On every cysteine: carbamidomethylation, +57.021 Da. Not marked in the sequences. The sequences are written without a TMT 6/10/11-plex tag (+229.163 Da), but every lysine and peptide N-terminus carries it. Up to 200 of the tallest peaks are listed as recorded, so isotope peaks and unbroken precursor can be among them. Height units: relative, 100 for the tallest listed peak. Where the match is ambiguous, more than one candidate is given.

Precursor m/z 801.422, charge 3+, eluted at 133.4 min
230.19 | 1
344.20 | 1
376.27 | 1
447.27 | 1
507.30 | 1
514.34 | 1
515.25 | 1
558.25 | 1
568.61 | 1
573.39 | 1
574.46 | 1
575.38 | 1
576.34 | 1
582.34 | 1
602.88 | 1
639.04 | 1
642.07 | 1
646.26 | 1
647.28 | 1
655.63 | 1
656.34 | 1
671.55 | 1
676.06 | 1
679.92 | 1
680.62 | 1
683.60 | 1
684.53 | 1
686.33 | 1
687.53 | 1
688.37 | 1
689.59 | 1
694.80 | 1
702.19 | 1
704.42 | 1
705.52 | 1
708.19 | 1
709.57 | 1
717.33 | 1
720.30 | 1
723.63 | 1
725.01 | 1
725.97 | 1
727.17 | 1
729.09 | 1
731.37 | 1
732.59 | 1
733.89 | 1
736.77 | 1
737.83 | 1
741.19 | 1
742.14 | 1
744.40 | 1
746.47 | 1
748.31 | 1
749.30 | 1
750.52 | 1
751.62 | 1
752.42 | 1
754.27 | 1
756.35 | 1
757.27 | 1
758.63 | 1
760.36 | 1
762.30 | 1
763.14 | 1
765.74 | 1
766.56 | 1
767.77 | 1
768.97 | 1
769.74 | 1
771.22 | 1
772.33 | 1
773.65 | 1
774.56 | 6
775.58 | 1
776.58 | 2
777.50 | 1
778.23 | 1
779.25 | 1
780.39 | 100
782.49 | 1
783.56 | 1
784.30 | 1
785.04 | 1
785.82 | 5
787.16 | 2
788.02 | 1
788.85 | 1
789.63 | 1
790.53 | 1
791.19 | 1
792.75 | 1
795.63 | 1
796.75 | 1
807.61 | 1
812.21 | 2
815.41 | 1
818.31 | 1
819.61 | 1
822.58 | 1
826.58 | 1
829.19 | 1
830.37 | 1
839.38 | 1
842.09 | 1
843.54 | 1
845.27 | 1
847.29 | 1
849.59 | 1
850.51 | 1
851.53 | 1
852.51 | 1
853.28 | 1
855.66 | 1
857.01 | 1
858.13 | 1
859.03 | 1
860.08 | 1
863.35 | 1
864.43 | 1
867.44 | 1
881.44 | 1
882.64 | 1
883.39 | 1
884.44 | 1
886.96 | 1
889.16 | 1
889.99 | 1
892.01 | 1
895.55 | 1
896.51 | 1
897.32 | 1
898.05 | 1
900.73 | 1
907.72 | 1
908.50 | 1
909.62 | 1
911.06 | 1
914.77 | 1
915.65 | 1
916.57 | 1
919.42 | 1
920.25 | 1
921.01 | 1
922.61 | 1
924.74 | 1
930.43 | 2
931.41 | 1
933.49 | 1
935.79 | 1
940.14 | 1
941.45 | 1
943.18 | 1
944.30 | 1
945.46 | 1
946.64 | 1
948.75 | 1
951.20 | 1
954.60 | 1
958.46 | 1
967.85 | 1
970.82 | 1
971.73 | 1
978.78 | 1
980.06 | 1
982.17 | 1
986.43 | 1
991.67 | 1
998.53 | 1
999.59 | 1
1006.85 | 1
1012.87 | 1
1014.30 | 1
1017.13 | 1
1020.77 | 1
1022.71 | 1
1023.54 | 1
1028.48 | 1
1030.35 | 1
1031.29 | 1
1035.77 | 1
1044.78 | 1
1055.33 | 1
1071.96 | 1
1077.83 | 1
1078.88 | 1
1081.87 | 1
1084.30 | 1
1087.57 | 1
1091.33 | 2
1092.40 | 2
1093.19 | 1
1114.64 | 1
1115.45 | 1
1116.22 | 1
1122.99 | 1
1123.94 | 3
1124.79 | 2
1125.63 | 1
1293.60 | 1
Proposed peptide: NYTGDRLNFGLAM(+15.99)EQAK
Confidence: very likely
Could also be: -
PTMs: oxidation on M13
Calculated mass: 2401.2466 Da
Protein: Triokinase/FMN cyclase (Tkfc, Q4KLZ6)
Organism: Rattus norvegicus
Observed mass: 2401.244 Da
Residues the ladder does not order: N1-D5, R6-F9, G10-A12, M13-K17
Fragment ions:
* 1092.40 = y8+
* 780.39 = b5+
* 776.58 = b12++

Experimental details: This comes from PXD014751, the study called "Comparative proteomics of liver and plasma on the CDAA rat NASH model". The material is from Rattus norvegicus. Sample conditions: strain: Han Wistar (RjHan:WI); time: 12 weeks on diet; diet: CDAA and CSAA animals mixed in one TMT plex. The digesting enzyme was trypsin. The instrument in this experiment was Orbitrap Fusion Lumos; ions were fragmented by CID. Fragment masses are of low resolution, good to about 0.5 m/z.